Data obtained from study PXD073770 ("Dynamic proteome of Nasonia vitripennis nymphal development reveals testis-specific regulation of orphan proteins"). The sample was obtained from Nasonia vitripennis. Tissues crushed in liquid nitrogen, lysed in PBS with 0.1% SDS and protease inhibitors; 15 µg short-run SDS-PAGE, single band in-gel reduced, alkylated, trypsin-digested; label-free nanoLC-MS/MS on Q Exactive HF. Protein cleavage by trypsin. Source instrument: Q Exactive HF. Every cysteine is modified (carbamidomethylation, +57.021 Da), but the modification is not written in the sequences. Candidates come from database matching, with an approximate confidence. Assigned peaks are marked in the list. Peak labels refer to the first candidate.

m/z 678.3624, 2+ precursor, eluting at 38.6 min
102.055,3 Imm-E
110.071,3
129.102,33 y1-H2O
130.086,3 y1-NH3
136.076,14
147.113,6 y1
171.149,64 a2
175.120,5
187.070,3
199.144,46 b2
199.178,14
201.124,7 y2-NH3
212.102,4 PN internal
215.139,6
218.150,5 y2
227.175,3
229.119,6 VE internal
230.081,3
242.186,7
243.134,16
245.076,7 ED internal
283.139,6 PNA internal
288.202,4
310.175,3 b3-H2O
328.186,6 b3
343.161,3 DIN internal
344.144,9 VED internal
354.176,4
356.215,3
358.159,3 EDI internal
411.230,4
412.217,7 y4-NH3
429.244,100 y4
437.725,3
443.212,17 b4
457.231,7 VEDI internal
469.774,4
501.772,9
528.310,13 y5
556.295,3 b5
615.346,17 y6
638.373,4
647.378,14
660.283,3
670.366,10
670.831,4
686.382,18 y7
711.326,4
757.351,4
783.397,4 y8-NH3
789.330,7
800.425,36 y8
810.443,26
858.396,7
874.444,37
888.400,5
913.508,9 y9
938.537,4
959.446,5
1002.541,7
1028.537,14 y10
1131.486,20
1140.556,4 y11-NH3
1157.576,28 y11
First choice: VVEDINASVPNAK
Chance of being right: 0.99
Precursor mass error: +0.7 ppm
Intensity explained: 65%
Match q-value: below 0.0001
Source protein: Apolipophorin-III (A0A7M7G3C1)
Species: Nasonia vitripennis
Measured neutral mass: 1354.710 Da
Order taken from the database: P10-N11